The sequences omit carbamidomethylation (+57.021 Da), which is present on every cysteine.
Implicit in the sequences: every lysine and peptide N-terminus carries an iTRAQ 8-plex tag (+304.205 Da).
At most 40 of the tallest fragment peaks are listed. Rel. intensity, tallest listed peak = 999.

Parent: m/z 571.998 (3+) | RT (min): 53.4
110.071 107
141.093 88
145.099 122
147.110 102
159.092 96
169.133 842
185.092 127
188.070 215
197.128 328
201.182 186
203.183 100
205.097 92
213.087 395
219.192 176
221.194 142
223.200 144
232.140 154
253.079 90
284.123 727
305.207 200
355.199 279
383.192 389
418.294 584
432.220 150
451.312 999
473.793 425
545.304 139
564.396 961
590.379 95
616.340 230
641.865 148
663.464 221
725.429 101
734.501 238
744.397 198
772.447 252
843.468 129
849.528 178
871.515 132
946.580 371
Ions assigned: 232.140: y2 | 418.294: b1 | 432.220: y4 | 545.304: y5 | 616.340: y6 | 744.397: y7 | 772.447: b5 | 843.468: y8 | 871.515: b6
Best hit: LPAEGVVQALAEGR, probability 0.99
Elemental formula: C68[13C]7H128N21[15N]O23
Calculated monoisotopic mass: 1712.9728 Da
Protein: tRNA isopentenyltransferase, mitochondrial (C7M84_023178, A0A3R7MJU5)
Residues: 182-195
Species: Penaeus vannamei
Observed mass: 1712.972 Da

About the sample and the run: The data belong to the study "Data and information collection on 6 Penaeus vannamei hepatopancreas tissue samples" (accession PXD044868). Sample from Penaeus vannamei. The sample: material: hepatopancreas; treatment: white spot syndrome virus infection; time: 12 h post infection. The peptides result from digestion with trypsin. MS/MS acquired on Q Exactive HF.